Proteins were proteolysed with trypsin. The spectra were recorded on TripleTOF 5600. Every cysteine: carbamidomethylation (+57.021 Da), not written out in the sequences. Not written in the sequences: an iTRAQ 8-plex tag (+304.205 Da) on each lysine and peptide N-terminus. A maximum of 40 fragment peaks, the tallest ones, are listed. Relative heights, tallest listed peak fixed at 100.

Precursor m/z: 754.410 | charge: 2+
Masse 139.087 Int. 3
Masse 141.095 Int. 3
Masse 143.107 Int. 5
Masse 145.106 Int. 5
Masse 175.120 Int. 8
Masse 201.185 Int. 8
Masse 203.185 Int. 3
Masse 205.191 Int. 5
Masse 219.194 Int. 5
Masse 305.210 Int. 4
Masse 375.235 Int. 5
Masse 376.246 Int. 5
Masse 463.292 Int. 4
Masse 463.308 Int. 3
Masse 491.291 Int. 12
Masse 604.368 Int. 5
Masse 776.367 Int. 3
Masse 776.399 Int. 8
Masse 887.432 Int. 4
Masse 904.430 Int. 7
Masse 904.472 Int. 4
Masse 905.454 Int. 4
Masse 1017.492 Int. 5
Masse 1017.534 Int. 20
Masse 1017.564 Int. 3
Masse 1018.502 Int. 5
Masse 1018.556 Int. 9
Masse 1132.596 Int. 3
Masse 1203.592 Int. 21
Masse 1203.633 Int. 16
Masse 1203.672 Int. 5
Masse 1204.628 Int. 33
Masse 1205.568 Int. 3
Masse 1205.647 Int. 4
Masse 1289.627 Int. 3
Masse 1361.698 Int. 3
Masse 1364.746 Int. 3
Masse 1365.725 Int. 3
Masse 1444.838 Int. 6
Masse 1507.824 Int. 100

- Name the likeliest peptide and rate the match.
  WLQGSQELSR
Estimated confidence: 0.99
Close rivals: none in contention

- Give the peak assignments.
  [(175.120, "y1"), (305.210, "whole tag"), (375.235, "y3"), (463.292, "a1"), (491.291, "b1"), (604.368, "b2"), (776.399, "y7"), (887.432, "y8-NH3"), (904.430, "y8"), (1017.534, "y9"), (1507.824, "parent")]

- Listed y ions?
  y1, y3, y7, y8 and y9.

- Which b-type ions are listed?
  b1 and b2.

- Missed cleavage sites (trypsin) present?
  Missed sites: 0.

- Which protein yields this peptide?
  IgA constant region (A0A291NGR8), residues 296 to 305; number of other genes with the same peptide: 21.